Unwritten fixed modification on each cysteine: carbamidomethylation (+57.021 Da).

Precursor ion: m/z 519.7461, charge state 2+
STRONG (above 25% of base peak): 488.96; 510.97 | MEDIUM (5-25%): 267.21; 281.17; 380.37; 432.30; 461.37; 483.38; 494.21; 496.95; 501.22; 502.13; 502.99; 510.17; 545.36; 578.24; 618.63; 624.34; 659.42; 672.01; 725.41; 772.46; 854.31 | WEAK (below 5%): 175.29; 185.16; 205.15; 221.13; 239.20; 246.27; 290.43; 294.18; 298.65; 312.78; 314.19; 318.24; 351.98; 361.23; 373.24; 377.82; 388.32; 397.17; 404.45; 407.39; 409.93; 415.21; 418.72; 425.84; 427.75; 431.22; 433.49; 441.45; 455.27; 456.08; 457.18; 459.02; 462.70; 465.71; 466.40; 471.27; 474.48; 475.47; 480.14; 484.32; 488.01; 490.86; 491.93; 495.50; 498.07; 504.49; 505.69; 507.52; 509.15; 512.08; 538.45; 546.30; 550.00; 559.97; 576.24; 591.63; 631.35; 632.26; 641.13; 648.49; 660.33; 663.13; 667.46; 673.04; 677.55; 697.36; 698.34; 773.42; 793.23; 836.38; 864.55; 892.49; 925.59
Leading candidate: LAETYGNDR
Estimated confidence: 99%
Other possibilities: none
Precursor error: -0.1 ppm
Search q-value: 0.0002
Neutral mass: 1037.478 Da
Order not shown by the fragments: G6-D8
Peak labels:
185.16 → b2
314.19 → b3
415.21 → b4
461.37 → y4
510.97 → prec-H2O^2+
578.24 → b5
624.34 → y5
725.41 → y6
854.31 → y7
864.55 → b8
925.59 → y8

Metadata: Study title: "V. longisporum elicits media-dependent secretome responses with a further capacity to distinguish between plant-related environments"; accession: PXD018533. Source organism: Verticillium longisporum. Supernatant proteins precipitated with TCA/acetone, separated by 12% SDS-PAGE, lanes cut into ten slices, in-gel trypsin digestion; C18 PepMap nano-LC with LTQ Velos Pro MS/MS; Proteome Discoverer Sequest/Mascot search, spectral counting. The sample: strain: Vl43; material: culture supernatant (exoproteome); medium: simulated xylem medium; time: 4 days in test medium after 4 days pre-culture. The protease here was trypsin. Run on LTQ Orbitrap Velos, fragmented with CID. Low-resolution MS/MS; allow 0.5 m/z on fragment masses.